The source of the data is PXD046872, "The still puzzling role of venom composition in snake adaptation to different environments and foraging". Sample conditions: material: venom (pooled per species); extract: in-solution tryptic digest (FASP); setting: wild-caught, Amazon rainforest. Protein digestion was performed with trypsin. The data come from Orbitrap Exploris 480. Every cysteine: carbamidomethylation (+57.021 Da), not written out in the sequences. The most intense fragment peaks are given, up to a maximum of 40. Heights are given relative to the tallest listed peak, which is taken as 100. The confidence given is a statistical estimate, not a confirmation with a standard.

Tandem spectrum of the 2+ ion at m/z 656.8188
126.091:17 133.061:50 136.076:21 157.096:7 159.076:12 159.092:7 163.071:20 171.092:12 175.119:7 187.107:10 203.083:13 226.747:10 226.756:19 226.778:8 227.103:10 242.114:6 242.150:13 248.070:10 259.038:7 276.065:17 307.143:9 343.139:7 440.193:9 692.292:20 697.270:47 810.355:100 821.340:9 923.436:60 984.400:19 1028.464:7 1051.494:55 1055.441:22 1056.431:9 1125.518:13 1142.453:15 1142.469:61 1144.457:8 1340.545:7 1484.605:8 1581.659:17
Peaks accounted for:
  163.07 y2 +SG
  697.27 b7
  810.36 b8 +L
  923.44 b9 +L
  1051.49 b10 +Q
ID: HGQGMGELLQVSG
Estimated probability: 0.90
Mods: none; Theoretical neutral mass: 1311.6241 Da; Error: -0.8 ppm; Cleavages seen: 5 of 12; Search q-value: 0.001; From protein: Snake venom 5'-nucleotidase (A0A1L8D667); Residues: 430-442; Observed mass: 1311.623 Da; Residues the ladder does not order: H1-E7, S12-G13